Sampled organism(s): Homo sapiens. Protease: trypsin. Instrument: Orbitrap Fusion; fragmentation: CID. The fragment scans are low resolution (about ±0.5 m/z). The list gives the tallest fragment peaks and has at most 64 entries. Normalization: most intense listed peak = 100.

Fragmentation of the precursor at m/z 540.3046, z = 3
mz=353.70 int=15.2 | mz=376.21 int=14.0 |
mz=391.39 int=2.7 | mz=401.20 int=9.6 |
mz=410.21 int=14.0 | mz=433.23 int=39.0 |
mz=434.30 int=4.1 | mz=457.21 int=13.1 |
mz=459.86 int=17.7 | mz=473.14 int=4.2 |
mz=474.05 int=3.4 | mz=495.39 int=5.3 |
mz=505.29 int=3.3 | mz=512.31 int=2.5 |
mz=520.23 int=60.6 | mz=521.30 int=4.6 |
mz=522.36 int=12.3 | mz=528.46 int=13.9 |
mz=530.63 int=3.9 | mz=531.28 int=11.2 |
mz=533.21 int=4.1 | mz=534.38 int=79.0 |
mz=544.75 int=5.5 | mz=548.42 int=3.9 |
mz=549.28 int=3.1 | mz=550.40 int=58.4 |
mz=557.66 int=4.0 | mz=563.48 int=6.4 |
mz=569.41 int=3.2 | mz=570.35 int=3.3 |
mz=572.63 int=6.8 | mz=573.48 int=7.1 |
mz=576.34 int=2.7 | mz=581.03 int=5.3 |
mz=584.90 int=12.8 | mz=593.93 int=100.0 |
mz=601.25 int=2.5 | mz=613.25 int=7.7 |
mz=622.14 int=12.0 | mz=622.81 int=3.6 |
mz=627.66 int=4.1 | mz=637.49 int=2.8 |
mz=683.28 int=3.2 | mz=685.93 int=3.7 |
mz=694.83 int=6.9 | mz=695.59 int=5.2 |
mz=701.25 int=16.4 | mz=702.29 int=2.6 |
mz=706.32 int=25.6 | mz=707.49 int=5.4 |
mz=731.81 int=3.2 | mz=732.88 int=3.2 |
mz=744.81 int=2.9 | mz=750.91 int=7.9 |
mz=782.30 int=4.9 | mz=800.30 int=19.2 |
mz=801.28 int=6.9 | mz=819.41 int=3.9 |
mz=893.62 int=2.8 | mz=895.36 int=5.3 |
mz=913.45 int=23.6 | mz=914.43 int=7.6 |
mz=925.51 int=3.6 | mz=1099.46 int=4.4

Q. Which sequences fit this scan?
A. TEATQGLVLWSGK[TMT6plex] [99%]

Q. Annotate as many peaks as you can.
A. y(4)²⁺ = 353.70, y(1) = 376.21, b(8)²⁺ or y(5)-H2O²⁺ = 401.20, y(5)²⁺ = 410.21, y(2) = 433.23, y(2)+i = 434.30, b(9)²⁺ = 457.21, y(6)²⁺ = 459.86, y(3) = 520.23, y(3)+i = 521.30, b(5) = 531.28, p-H2O³⁺ = 534.38, y(8)²⁺ = 544.75, b(10)²⁺ = 550.40, b(11)-H2O²⁺ = 584.90, b(11)²⁺ = 593.93, b(12)²⁺ = 622.14, b(7)-H2O = 683.28, y(11)²⁺ = 694.83, b(7) = 701.25, b(7)+i = 702.29, y(4) = 706.32, y(4)+i = 707.49, b(8)-H2O = 782.30, b(8) = 800.30, b(8)+i = 801.28, y(5) = 819.41, b(9) = 913.45, b(9)+i = 914.43, b(10) = 1099.46

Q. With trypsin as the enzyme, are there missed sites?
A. No missed cleavages.

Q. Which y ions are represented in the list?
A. y1, y2, y3, y4, y5, y6, y8 and y11.